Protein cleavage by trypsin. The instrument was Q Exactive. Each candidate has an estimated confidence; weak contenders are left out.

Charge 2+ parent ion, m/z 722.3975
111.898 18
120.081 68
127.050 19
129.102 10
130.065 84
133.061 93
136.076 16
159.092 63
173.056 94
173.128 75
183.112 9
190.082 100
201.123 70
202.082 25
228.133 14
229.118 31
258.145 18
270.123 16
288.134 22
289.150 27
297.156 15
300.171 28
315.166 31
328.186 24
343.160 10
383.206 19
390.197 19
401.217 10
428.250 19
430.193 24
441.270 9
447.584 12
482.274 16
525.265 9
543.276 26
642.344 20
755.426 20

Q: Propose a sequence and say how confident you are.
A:
* LSNIDLVLWTVGN (98%)

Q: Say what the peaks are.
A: 133.06 = y_1; 190.08 = y_2; 289.15 = y_3; 390.20 = y_4; 201.12 = b_2; 315.17 = b_3; 428.25 = b_4; 543.28 = b_5; 755.43 = b_7; 173.06 = y_2-NH3; 183.11 = b_2-H2O; 297.16 = b_3-H2O; 525.27 = b_5-H2O; 173.13 = a_2; 202.08 = internal SN; 228.13 = internal NI; 229.12 = internal ID; 258.15 = internal TVG; 270.12 = internal WT-H2O; 288.13 = internal WT; 300.17 = internal LW; 328.19 = internal DLV; 343.16 = internal NID; 383.21 = internal LWT-H2O; 401.22 = internal LWT; 430.19 = internal SNID; 441.27 = internal IDLV; 159.09 = immonium W

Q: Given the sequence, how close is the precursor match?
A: Against the calculated m/z of 722.3957, the error is +2.4 ppm.

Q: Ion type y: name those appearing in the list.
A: y1, y2, y3 and y4.

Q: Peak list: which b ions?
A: b2, b3, b4, b5 and b7.

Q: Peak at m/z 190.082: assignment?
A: That peak, m/z 190.082, is y_2: the last 2 residues (GN), charge 1+.